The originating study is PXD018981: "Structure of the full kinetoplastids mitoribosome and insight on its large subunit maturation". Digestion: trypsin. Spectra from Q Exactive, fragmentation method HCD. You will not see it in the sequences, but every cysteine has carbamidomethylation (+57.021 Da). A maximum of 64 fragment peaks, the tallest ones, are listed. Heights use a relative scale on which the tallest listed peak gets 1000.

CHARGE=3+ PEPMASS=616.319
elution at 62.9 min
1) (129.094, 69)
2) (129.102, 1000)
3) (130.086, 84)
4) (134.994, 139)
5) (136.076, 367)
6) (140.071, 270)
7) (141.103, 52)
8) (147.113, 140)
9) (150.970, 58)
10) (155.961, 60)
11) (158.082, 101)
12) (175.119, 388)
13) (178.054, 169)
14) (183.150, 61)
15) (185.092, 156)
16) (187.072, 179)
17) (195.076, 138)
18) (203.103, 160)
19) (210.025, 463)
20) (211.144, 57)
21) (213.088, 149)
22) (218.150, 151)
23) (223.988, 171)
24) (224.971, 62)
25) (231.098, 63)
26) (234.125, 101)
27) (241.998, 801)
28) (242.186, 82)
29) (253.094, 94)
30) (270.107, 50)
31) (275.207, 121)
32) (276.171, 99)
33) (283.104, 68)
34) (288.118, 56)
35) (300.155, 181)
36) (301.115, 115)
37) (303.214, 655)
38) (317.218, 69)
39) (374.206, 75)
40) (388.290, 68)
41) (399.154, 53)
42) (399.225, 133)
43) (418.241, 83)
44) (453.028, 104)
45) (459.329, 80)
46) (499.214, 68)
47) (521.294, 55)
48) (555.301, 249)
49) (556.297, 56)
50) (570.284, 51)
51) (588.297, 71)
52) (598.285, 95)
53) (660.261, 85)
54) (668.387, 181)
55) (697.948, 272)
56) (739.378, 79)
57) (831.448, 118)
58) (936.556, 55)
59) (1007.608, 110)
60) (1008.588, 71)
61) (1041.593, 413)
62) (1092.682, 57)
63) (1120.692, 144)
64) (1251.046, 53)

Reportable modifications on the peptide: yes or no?
No modifications to list.

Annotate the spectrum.
imm Y (136.076); y1+ (175.119); a2+ (203.103); b2-H2O+ (213.088); b2+ (231.098); b3-H2O+ (270.107); GEN-H2O internal (283.104); b3+ (288.118); GEN internal (301.115); y2+ (303.214); PLY internal (374.206); b4-H2O+ (399.154); y3+ (418.241); y8++ (521.294); y4+ (555.301); b6-H2O+ (660.261); y5+ (668.387); PLYLHD internal (739.378); y6+ (831.448); y8+ (1041.593)

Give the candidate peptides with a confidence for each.
* ETGENFKPLYLHDKR [0.99]

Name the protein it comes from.
Mitochondrial small ribosomal subunit Rsm22 (LtaPh_2403200, A0A640KIN5, Leishmania tarentolae), residues 208 to 222.

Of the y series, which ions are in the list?
y1, y2, y3, y4, y5, y6 and y8.

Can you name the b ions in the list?
b2 and b3.